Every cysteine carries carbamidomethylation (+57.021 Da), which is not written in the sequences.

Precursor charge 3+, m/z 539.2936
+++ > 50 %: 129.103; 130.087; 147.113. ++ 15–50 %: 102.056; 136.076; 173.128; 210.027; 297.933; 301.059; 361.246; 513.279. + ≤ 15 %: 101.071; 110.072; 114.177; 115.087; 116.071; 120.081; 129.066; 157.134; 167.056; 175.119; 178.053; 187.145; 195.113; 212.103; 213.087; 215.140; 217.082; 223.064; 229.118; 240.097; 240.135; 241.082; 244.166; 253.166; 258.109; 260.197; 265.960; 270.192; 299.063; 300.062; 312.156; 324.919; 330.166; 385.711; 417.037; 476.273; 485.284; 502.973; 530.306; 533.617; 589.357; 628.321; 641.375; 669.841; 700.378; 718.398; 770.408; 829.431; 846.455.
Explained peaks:
m/z 147.113: y1+
m/z 260.197: y2+
m/z 361.246: y3+
m/z 476.273: y4+
m/z 589.357: y5+
m/z 718.398: y6+
m/z 846.455: y7+
m/z 270.192: b2+
m/z 513.279: b4+
m/z 641.375: b5+
m/z 770.408: b6+
m/z 385.711: b6++
m/z 628.321: b10++
m/z 129.103: y1-H2O+
m/z 130.087: y1-NH3+
m/z 829.431: y7-NH3+
m/z 253.166: b2-NH3+
m/z 669.841: b11-H2O++
m/z 485.284: a4+
m/z 533.617: parent-NH3+++
m/z 187.145: int TL-CO
m/z 215.140: int TL
m/z 217.082: int DT
m/z 229.118: int LD
m/z 240.097: int EQ-H2O
m/z 258.109: int EQ
m/z 312.156: int LDT-H2O
m/z 330.166: int LDT
m/z 101.071: immonium Q
m/z 102.056: immonium E
Peptide: LRNEKEQELDTLK - very high
Formula: C68H118N20O25 | Calculated mass: 1614.8577 Da | Mass error: +0.8 ppm | Matched intensity: 69% | Bonds covered: 10 of 12 | Source protein: DNA topoisomerase 2-alpha (TOP2A, P11388) | Residues: 1147-1159 | Order not fixed by the main ion series: L1-R2, N3-E4

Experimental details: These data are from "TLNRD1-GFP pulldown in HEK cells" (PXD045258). The sample under study is from Homo sapiens. Sample details: strain: HEK293T; material: cell lysate; genotype: transient expression of GFP-TLNRD1; treatment: GFP-TLNRD1 bait; medium: DMEM with 10% fetal bovine serum; extract: GFP-Trap pulldown. The proteins were cleaved with trypsin. Run on Orbitrap Fusion Lumos, fragmented with HCD.